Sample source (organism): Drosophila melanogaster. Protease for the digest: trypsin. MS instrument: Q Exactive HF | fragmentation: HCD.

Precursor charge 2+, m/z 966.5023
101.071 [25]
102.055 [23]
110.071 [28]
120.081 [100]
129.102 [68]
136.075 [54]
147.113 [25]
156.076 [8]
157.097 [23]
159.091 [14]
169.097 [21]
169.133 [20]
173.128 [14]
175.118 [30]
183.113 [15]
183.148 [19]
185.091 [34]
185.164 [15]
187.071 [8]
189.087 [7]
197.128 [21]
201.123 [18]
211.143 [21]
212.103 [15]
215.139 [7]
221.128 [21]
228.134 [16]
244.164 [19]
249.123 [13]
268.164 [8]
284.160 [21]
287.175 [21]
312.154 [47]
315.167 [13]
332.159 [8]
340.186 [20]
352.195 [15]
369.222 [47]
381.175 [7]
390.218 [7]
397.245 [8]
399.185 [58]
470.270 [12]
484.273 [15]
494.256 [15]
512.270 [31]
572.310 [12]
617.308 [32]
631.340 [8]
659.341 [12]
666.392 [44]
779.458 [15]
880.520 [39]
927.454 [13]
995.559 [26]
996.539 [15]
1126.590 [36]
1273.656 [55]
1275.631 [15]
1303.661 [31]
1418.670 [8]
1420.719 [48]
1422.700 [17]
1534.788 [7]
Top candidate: SPVDLFFMDTLPVTPPR
Conf.: secure
Modifications: none | Theoretical neutral mass: 1930.9863 Da | Error: +2.0 ppm | Backbone bonds with an ion: 12 of 16 | From protein: DNA-directed RNA polymerase I subunit RPA1 (RpI1, P91875) | Residues: 290-306 | Taxon: Drosophila melanogaster | Observed mass: 1930.990 Da | Residues whose order the peaks leave open: S1-P2, T10-L11, P12-V13
Fragment matches:
120.08  imm. F
157.10  a2
169.13  internal-PV-CO
173.13  internal-VT-CO
175.12  y1
183.11  internal-VT-H2O
183.15  internal-LP-CO
185.09  b2
197.13  internal-PV
201.12  internal-VT
211.14  internal-LP
215.14  internal-TL
284.16  b3
312.15  internal-PVD
352.20  y3-NH3
369.22  y3
381.18  b4-H2O
399.19  b4
470.27  y4
484.27  a5
494.26  b5-H2O
512.27  b5
572.31  internal-PVDLF
631.34  a6
659.34  b6
666.39  y6
880.52  y8
995.56  y9
1126.59  y10
1273.66  y11
1420.72  y12